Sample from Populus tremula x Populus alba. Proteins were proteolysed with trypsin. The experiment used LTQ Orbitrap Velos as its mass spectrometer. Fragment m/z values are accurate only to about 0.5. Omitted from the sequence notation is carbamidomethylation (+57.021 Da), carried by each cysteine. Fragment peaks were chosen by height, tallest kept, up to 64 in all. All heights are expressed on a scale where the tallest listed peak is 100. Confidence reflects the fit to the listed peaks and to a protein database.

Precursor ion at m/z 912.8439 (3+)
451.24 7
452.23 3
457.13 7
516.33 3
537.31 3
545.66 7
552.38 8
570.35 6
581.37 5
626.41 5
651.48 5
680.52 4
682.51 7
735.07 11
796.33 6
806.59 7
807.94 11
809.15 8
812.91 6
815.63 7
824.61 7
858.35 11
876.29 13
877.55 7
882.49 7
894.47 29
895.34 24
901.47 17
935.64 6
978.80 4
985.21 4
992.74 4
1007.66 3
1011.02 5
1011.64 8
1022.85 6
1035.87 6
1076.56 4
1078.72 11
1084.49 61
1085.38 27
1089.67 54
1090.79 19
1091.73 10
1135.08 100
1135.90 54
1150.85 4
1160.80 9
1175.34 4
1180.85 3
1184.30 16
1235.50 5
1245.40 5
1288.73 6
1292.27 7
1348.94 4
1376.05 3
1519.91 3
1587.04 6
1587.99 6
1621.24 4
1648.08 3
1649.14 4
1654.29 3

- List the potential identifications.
  GPNTVTPEILKPDITAPGVSVIAAFTK
Certainty: secure, 99%

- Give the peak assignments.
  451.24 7 b5-H2O
452.23 3 n/a
457.13 7 n/a
516.33 3 n/a
537.31 3 y5
545.66 7 n/a
552.38 8 b6-H2O
570.35 6 b6
581.37 5 n/a
626.41 5 n/a
651.48 5 n/a
680.52 4 n/a
682.51 7 n/a
735.07 11 n/a
796.33 6 b8
806.59 7 n/a
807.94 11 n/a
809.15 8 n/a
812.91 6 n/a
815.63 7 n/a
824.61 7 b16++
858.35 11 y17++
876.29 13 n/a
877.55 7 n/a
882.49 7 n/a
894.47 29 n/a
895.34 24 n/a
901.47 17 b18++
935.64 6 y9
978.80 4 n/a
985.21 4 n/a
992.74 4 y10
1007.66 3 n/a
1011.02 5 n/a
1011.64 8 n/a
1022.85 6 n/a
1035.87 6 n/a
1076.56 4 n/a
1078.72 11 n/a
1084.49 61 y21++
1085.38 27 n/a
1089.67 54 y11
1090.79 19 y11 isotope
1091.73 10 n/a
1135.08 100 y22++
1135.90 54 n/a
1150.85 4 b11
1160.80 9 y12
1175.34 4 n/a
1180.85 3 n/a
1184.30 16 y23++
1235.50 5 n/a
1245.40 5 b25++
1288.73 6 n/a
1292.27 7 n/a
1348.94 4 n/a
1376.05 3 n/a
1519.91 3 n/a
1587.04 6 y16
1587.99 6 y16 isotope
1621.24 4 n/a
1648.08 3 b16
1649.14 4 b16 isotope
1654.29 3 n/a

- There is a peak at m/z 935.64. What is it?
  m/z: 935.64 | Ion: y9 | Description: the last 9 residues (VSVIAAFTK), charge 1+